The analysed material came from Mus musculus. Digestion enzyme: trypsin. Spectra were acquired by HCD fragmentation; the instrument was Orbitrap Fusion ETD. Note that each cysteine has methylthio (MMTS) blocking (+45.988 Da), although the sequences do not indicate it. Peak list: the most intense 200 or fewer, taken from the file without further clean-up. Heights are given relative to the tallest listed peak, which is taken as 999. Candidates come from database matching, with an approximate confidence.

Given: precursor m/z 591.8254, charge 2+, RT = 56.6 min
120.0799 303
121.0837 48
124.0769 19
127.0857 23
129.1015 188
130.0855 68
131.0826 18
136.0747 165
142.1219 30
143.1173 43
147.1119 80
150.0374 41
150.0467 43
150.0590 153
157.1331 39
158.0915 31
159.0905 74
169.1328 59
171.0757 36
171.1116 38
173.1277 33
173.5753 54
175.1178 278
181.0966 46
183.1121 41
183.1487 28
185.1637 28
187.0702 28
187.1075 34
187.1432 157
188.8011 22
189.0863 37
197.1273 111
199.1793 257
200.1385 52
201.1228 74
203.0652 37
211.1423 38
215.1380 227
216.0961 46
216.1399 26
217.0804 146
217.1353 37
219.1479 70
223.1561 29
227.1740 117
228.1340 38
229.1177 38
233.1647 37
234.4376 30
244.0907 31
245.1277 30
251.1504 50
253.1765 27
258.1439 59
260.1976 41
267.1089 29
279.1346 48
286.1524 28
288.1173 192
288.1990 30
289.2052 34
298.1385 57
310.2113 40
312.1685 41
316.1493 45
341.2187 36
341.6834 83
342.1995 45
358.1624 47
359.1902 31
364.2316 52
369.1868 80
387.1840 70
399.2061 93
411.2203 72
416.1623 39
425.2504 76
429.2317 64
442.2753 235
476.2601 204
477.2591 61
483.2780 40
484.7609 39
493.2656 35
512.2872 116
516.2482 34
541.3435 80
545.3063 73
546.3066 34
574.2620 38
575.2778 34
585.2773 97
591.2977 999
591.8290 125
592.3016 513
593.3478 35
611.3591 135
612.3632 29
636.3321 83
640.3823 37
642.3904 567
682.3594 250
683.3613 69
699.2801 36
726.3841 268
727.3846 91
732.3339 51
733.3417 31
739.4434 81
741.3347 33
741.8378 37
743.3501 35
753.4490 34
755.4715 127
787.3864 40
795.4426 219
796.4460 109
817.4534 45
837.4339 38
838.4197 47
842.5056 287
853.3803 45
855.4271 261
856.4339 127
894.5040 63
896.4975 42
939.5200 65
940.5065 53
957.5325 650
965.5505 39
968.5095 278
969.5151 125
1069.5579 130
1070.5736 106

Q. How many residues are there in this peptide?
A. It contains 10 residues.

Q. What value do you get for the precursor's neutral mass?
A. First m/z − 1.00728, then × 2: 1181.636 Da.

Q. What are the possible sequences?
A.
1. ITLEDVISHR (prob. 99%)

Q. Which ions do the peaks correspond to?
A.
m/z 968.5095: y8
m/z 175.1178: y1
m/z 726.3841: y6
m/z 855.4271: y7
m/z 215.1380: b2
m/z 187.1432: a2
m/z 611.3591: y5
m/z 1069.5579: y9
m/z 856.4339: y7 13C
m/z 969.5151: y8 13C
m/z 512.2872: y4
m/z 197.1273: b2-H2O
m/z 399.2061: y3
m/z 727.3846: y6 13C
m/z 310.2113: b3-H2O
m/z 484.7609: y8++
m/z 158.0915: y1-NH3
m/z 612.3632: y5 13C
m/z 216.1399: b2 13C

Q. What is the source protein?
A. Ras GTPase-activating-like protein IQGAP2 (Iqgap2, Q3UQ44), residues 840 to 849.

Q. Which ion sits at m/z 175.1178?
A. The peak at m/z 175.1178 belongs to y1, i.e. the last residue (R), charge 1+.